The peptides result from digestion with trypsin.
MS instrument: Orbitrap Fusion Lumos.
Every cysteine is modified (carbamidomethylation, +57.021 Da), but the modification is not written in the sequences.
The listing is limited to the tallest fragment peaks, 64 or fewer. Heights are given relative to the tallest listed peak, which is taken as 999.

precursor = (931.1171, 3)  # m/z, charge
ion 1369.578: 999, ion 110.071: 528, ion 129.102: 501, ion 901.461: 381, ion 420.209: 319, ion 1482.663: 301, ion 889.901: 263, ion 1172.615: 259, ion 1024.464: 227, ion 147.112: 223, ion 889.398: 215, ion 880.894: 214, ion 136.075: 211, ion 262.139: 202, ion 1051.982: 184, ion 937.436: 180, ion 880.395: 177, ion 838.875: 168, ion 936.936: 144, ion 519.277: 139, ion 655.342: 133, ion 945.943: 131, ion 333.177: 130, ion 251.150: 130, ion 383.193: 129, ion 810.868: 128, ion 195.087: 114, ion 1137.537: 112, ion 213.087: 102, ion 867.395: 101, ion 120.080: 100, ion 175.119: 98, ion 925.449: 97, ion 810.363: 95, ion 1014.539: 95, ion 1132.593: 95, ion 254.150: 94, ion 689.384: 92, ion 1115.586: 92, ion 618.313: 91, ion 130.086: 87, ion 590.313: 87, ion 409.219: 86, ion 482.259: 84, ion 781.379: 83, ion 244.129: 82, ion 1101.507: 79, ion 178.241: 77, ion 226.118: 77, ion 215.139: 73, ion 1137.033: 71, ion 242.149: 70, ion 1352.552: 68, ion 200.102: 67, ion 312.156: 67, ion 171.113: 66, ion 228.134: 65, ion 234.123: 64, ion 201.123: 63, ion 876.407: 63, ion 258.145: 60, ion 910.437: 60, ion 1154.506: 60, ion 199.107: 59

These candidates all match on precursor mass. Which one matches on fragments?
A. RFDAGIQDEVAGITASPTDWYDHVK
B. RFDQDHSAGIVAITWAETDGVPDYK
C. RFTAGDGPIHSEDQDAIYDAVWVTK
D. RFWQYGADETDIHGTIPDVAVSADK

D = RFWQYGADETDIHGTIPDVAVSADK. Count of matched b and y ions: 1 for A, 1 for B, 1 for C and 24 for D.

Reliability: 99%
Annotation:
1369.58,b_11
110.07,immonium H
129.10,y_1-H2O
901.46,y_9
420.21,y_4
1482.66,b_12
889.90,b_15(2+) M+1
1172.62,y_12
1024.46,b_8
147.11,y_1
889.40,b_15(2+)
880.89,b_15-NH3(2+)
136.08,immonium Y
262.14,y_2
1051.98,b_18(2+)
937.44,b_16-NH3(2+)
880.40,b_15-H2O(2+)
838.88,b_14(2+)
936.94,b_16-H2O(2+)
519.28,y_5
655.34,y_13(2+)
945.94,b_16(2+)
333.18,y_3
251.15,int(IH)
383.19,int(PDVA)
810.87,b_13(2+) M+1
195.09,int(HG)
1137.54,b_20(2+) M+1
213.09,int(PD)
120.08,immonium F
810.36,b_13(2+)
1014.54,y_10
689.38,y_7
1115.59,y_11
618.31,b_4
130.09,y_1-NH3
590.31,y_6
409.22,int(IHGT)
482.26,int(PDVAV)
781.38,b_5
244.13,y_2-H2O
1101.51,b_19(2+)
215.14,int(TI)
1137.03,b_20(2+)
1352.55,b_11-NH3
312.16,int(PDV)
171.11,int(VA)
258.15,int(AVS)